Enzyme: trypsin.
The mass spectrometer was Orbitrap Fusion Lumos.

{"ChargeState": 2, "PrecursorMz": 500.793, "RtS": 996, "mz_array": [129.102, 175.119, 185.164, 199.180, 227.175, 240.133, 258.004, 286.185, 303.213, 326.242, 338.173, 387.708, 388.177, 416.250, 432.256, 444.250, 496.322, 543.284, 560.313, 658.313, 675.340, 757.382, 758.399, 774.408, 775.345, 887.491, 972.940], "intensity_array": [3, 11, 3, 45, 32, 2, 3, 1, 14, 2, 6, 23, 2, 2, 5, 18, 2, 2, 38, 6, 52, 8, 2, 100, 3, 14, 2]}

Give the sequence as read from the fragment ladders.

Charge 2+ and m/z 500.793 put the neutral mass of the precursor at 999.571 Da.

y ions, from the C-terminus, starting at water plus a proton (19.018):
y1 175.119: +156.101 = R
y2 303.213: +128.094 = K
y3 432.256: +129.043 = E
y4 560.313: +128.057 = Q
y5 675.340: +115.027 = D
y6 774.408: +99.068 = V
y7 887.491: +113.083 = L/I
Interval from the last y ion to the full peptide (MH+): 113.09 = L/I

b series, N-terminal end first, starting from the mass of a proton (1.007):
b2 227.175: +226.168 = a mass that would fit L/I + L/I
b3 326.242: +99.067 = V

The match is LLVDQEKR (calculated mass 999.571 Da). Caveat: nothing in these steps tells L from I.

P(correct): 99%
Explained peaks: 175.119 = y1+ | 199.180 = a2+ | 227.175 = b2+ | 286.185 = y2-NH3+ | 303.213 = y2+ | 326.242 = b3+ | 338.173 = y5++ | 387.708 = y6++ | 432.256 = y3+ | 444.250 = y7++ | 543.284 = y4-NH3+ | 560.313 = y4+ | 658.313 = y5-NH3+ | 675.340 = y5+ | 757.382 = y6-NH3+ | 774.408 = y6+ | 887.491 = y7+